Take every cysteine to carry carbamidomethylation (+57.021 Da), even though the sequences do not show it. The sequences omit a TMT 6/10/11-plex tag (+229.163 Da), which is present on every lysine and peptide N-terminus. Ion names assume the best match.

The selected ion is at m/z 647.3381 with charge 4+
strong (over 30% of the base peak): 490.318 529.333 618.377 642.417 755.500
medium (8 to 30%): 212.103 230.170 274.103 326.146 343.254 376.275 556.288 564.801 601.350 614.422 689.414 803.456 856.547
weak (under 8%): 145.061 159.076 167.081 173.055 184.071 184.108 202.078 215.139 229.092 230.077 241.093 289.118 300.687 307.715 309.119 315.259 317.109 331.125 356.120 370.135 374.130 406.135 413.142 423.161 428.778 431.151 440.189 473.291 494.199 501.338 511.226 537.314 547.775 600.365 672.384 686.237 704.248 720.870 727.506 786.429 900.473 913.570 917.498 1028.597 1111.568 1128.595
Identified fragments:
| m/z | ion |
|---|---|
| 376.275 | y1 |
| 490.318 | y2 |
| 618.377 | y3 |
| 689.414 | y4 |
| 803.456 | y5 |
| 917.498 | y6 |
| 1128.595 | y8 |
| 564.801 | y8++ |
| 343.254 | b1 |
| 529.333 | b2 |
| 642.417 | b3 |
| 755.500 | b4 |
| 856.547 | b5 |
| 913.570 | b6 |
| 1028.597 | b7 |
| 473.291 | y2-NH3 |
| 600.365 | y3-H2O |
| 601.350 | y3-NH3 |
| 672.384 | y4-NH3 |
| 786.429 | y5-NH3 |
| 900.473 | y6-NH3 |
| 1111.568 | y8-NH3 |
| 556.288 | y8-NH3++ |
| 315.259 | a1 |
| 501.338 | a2 |
| 614.422 | a3 |
| 727.506 | a4 |
| 145.061 | int. GS |
| 159.076 | int. TG |
| 173.055 | int. GD |
| 184.108 | int. PN-CO |
| 212.103 | int. PN |
| 215.139 | int. IT |
| 229.092 | int. NN |
| 230.077 | int. GDG |
| 274.103 | int. TGD |
| 317.109 | int. DGGS |
| 326.146 | int. PNN |
| 331.125 | int. TGDG |
| 440.189 | int. PNNN |
| 511.226 | int. PNNNA |
| 230.170 | tag ion |
Best match: LWIITGDGGSGGDPNNNAQNK (secure)
Chemical formula: C105[13C]8H178N30[15N]2O37
Calculated mass: 2585.3240 Da
Matched intensity: 87%
Bond coverage: 14 of 20
Measured neutral mass: 2585.323 Da
Order not fixed by the main ion series: G8-D13, P14-N15

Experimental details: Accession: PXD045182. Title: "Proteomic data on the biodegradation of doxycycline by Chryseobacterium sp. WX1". Species sampled: Chryseobacterium sp. P567. Experimental condition: strain: WX1; material: cells; time: 24 h; medium: doxycycline degradation medium. enzyme=trypsin. Fragmentation was carried out by HCD, with Orbitrap Exploris 480 as the instrument.